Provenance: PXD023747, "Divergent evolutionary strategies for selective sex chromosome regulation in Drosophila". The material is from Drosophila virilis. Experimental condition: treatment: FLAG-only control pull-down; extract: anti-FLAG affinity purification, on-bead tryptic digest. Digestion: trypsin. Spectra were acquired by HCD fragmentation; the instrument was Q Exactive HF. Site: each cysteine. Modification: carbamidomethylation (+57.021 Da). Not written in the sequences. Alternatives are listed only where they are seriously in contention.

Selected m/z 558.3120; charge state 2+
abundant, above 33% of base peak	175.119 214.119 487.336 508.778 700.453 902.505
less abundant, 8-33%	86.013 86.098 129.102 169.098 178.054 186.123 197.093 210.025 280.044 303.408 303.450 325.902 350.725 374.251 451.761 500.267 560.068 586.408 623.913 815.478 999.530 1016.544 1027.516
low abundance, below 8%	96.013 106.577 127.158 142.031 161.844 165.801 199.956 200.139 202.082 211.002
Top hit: VNSDNVIAKR - almost certain, 99%
Elemental formula: C46H82N16O16
Monoisotopic mass: 1114.6095 Da
Precursor error: -0.0 ppm
Protein match: DNA helicase (Dvir\GJ10883, B4M466)
Neutral mass: 1114.609 Da
Fragment matches: 86.098: imm(L/I), 175.119: y1, 186.123: a2, 197.093: b2-NH3, 200.139: internal-AK, 202.082: internal-NS, 214.119: b2, 350.725: y6(2+), 374.251: y3, 451.761: y8(2+), 487.336: y4, 500.267: y9-NH3(2+), 508.778: y9(2+), 586.408: y5, 700.453: y6, 815.478: y7, 902.505: y8, 999.530: y9-NH3, 1016.544: y9